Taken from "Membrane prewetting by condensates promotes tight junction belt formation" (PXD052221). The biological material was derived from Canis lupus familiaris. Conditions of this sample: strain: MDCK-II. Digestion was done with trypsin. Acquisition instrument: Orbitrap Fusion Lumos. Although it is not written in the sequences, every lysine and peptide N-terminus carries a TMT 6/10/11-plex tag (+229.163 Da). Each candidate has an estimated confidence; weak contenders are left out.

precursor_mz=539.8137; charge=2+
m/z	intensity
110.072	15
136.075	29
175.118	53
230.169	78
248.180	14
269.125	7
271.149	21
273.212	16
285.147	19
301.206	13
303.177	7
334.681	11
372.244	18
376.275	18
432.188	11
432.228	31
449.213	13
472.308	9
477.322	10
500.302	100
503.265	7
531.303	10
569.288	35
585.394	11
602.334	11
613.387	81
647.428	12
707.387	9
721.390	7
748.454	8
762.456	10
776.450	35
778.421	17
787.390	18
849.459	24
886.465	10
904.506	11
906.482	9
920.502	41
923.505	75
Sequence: AAQLYQR [high]
Elemental formula: C45[13C]4H80N13[15N]O13
Precursor mass error: -0.5 ppm
Explained intensity: 55%
Backbone bonds with an ion: 6 of 6
Fragment matches: 136.075 (immonium Y), 175.118 (y1), 230.169 (tag ion), 273.212 (a1), 301.206 (b1), 303.177 (y2), 372.244 (b2), 449.213 (y3-NH3), 472.308 (a3), 500.302 (b3), 531.303 (prec-NH3^2), 585.394 (a4), 613.387 (b4), 707.387 (y5), 748.454 (a5), 776.450 (b5), 778.421 (y6), 904.506 (b6)